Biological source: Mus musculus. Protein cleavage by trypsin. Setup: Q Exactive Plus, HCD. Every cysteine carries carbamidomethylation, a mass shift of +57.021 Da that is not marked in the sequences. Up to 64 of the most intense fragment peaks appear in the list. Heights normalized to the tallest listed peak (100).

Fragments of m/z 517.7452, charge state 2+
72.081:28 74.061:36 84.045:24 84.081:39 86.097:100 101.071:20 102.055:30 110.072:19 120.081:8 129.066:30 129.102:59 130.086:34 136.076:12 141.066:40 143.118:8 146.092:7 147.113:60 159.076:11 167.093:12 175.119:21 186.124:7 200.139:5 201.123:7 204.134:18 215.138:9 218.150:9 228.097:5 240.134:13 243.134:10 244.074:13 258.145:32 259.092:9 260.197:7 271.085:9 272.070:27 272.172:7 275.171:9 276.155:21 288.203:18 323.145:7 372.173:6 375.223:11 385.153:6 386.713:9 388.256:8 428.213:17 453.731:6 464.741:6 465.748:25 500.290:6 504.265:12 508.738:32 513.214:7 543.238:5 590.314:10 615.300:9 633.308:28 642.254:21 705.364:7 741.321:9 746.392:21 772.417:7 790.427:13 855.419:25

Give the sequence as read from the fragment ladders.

The 2+ precursor ion, m/z 517.7452, has neutral mass 1033.476 Da.

y series, read from the C-terminus, starting from water plus a proton (19.018):
y1 147.113: +128.095 = K
y2 276.155: +129.042 = E
y3 375.223: +99.068 = V
y4 504.265: +129.042 = E
y5 633.308: +129.043 = E
y6 746.392: +113.084 = L/I
Whole peptide (MH+) minus the last y ion: 288.09 = tentatively C(+57.02) + Q, order unknown

Putting the steps together: <gap 288.09>LEEVEK. This is not a full sequence. L stands for leucine or isoleucine, which have the same mass.

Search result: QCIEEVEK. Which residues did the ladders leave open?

288.09 Da is QC[Carbamidomethyl], whose residues add up to 288.089.
Peptide mass: 1033.475 Da (calculated).

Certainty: almost certain, 99%
Fragment assignments: 72.081 -> V immonium; 84.045 -> E-H2O immonium; 84.081 -> K-NH3 immonium; 86.097 -> L/I immonium; 101.071 -> a1; 102.055 -> E immonium; 129.102 -> y1-H2O; 130.086 -> y1-NH3; 147.113 -> y1; 215.138 -> internal IE-CO; 243.134 -> internal IE; 258.145 -> y2-H2O; 259.092 -> internal EE; 271.085 -> b2-H2O; 272.070 -> b2-NH3; 276.155 -> y2; 372.173 -> internal IEE; 375.223 -> y3; 385.153 -> b3-NH3; 504.265 -> y4; 508.738 -> prec-H2O++; 513.214 -> b4-H2O; 615.300 -> y5-H2O; 633.308 -> y5; 642.254 -> b5-H2O; 741.321 -> b6-H2O; 746.392 -> y6